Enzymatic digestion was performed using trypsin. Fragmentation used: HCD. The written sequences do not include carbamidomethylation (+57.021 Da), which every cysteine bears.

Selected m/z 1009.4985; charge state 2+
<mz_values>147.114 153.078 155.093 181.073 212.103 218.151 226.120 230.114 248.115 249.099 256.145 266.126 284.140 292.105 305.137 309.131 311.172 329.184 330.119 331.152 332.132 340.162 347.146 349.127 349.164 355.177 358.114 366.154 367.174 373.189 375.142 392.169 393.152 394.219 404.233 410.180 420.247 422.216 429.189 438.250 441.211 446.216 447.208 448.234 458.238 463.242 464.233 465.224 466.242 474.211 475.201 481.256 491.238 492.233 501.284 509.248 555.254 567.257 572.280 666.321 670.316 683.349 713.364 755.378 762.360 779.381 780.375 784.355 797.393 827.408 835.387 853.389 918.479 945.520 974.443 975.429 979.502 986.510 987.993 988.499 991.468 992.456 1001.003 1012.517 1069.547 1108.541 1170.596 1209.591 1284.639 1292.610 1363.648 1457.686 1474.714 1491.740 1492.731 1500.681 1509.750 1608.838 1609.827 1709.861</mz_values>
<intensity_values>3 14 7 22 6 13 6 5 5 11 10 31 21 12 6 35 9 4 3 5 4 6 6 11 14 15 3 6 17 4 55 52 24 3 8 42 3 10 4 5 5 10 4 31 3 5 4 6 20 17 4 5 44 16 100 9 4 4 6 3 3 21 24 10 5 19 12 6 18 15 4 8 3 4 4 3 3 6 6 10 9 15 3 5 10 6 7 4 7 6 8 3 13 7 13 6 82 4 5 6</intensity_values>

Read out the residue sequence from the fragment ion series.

Precursor (2+) at m/z 1009.4985: neutral mass 2016.982 Da.

y-ion series, C-terminus onward, starting at 19.018 (water plus a proton):
y1 147.114: +128.096 = K
y2 218.151: +71.037 = A
y3 404.233: +186.082 = W
y4 501.284: +97.051 = P
y6 713.364: +212.080 = perhaps D + P (order unknown)
y7 827.408: +114.044 = N
y9 1012.517: +185.109 = perhaps G + K (order unknown)
y10 1069.547: +57.030 = G
y11 1170.596: +101.049 = T
y12 1284.639: +114.043 = N
y14 1509.750: +225.111 = perhaps P + Q (order unknown)
y16 1709.861: +200.111 = perhaps L/I + S, or T + V (order unknown)
Mass difference, last y ion to MH+: 308.13 = an unread stretch

b series, read from the N-terminus, beginning at a proton (1.007):
b1 181.073: +180.066 = H with the terminal +43.01
b2 309.131: +128.058 = Q
b3 410.180: +101.049 = T
b4 509.248: +99.068 = V

What the steps support is [Carbamyl]-HQTV{225.111}NTG{185.109}N{212.080}PWAK; they leave the rest open.

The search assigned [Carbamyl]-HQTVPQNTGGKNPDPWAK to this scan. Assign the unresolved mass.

PQ weighs 225.111, for the gap of 225.111.
GK weighs 185.116, for the gap of 185.109.
PD weighs 212.080, for the gap of 212.080.
The whole peptide comes to 2016.977 Da, against 2016.982 measured.

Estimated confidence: 0.99
Peak annotations: 147.114 [y1], 218.151 [y2], 404.233 [y3], 501.284 [y4], 713.364 [y6], 827.408 [y7], 1012.517 [y9], 1069.547 [y10], 1170.596 [y11], 1284.639 [y12], 1509.750 [y14], 755.378 [y14²⁺], 1709.861 [y16], 181.073 [b1], 309.131 [b2], 410.180 [b3], 509.248 [b4], 1491.740 [y14-H2O], 1492.731 [y14-NH3], 292.105 [b2-NH3], 392.169 [b3-H2O], 393.152 [b3-NH3], 491.238 [b4-H2O], 1500.681 [b14-NH3], 153.078 [a1], 481.256 [a4], 212.103 [int NP], 226.120 [int PQ], 230.114 [int QT], 256.145 [int PW-CO], 284.140 [int PW], 311.172 [int QTV-H2O], 329.184 [int QTV], 340.162 [int PQN], 355.177 [int PWA], 441.211 [int PQNT], 555.254 [int PQNTGG], 567.257 [int PDPWA]